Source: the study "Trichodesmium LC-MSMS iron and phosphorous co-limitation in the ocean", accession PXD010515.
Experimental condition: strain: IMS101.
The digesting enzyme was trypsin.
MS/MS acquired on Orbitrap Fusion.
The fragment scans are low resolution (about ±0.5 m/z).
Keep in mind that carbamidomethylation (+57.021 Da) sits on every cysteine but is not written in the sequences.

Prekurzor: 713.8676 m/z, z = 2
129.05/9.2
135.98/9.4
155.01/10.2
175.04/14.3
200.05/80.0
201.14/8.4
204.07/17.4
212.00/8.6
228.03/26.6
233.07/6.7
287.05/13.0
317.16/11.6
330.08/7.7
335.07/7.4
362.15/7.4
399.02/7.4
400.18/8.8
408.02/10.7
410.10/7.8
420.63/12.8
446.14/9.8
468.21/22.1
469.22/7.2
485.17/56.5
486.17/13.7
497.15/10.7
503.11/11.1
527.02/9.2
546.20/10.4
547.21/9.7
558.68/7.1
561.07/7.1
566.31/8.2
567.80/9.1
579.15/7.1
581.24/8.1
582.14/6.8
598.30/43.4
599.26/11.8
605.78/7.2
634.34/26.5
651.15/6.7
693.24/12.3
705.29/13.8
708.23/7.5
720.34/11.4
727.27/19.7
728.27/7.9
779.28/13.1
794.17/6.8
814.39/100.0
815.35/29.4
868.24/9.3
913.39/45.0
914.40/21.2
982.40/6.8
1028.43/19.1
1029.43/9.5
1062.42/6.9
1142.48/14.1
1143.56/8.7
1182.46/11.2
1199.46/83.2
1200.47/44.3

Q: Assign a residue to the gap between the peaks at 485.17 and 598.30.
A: Measured gap 113.13 versus residue mass 113.08: a match to leucine or isoleucine (L/I).

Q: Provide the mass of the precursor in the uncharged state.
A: The expression (m/z − 1.00728) × 2 evaluates to 1425.721 Da.

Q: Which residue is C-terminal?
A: Arginine [R].

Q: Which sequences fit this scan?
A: NIGNDVSELPNVR
Certainty: 99%

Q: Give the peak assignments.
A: y7 = 814.39, y11 = 1199.46, a2 = 200.05, y4 = 485.17, y8 = 913.39, y11 iso1 = 1200.47, y5 = 598.30, y7 iso1 = 815.35, b2 = 228.03, y4-NH3 = 468.21, y8 iso1 = 914.40, y6 = 727.27, y9 = 1028.43, y1 = 175.04, y10 = 1142.48, y5 iso1 = 599.26, y11-NH3 = 1182.46, b5-NH3 = 497.15, y9 iso1 = 1029.43, y10 iso1 = 1143.56, y5-NH3 = 581.24, y6 iso1 = 728.27, b4 = 399.02, y4-NH3 iso1 = 469.22

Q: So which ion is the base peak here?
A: That's y7 at m/z 814.39, in other words the last 7 residues (SELPNVR), charge 1+.

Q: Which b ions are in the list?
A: b2 and b4.